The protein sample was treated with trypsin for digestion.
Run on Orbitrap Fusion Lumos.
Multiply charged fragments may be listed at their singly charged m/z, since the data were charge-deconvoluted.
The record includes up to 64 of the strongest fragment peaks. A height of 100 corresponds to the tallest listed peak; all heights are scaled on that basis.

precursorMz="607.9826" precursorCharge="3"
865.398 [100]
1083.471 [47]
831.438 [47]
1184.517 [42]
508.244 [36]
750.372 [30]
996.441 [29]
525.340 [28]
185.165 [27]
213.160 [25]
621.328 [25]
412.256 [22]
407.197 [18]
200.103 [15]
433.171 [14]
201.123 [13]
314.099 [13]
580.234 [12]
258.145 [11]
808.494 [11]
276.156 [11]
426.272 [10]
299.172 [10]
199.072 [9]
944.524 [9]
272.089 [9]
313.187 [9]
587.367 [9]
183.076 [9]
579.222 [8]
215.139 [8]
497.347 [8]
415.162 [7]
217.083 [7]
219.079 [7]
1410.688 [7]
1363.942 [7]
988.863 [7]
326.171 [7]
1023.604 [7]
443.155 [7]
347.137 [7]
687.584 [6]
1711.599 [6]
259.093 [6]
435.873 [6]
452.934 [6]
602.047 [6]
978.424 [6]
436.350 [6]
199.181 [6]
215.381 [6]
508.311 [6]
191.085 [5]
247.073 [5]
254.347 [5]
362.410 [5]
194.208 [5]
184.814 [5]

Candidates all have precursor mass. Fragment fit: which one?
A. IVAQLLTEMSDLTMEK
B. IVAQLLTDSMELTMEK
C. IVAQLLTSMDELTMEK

Answer: C (IVAQLLTSMDELTMEK).

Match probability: 0.99
Peak assignments: 276.156 [y2], 407.197 [y3], 508.244 [y4], 621.328 [y5], 750.372 [y6], 865.398 [y7], 996.441 [y8], 1083.471 [y9], 1184.517 [y10], 1410.688 [y12], 213.160 [b2], 412.256 [b4], 525.340 [b5], 258.145 [y2-H2O], 978.424 [y8-H2O], 508.311 [b5-NH3], 808.494 [b8-H2O], 185.165 [a2], 497.347 [a5], 191.085 [internal-SM-CO], 200.103 [internal-AQ], 215.139 [internal-LT], 219.079 [internal-SM], 247.073 [internal-MD], 299.172 [internal-VAQ], 313.187 [internal-AQL], 426.272 [internal-AQLL]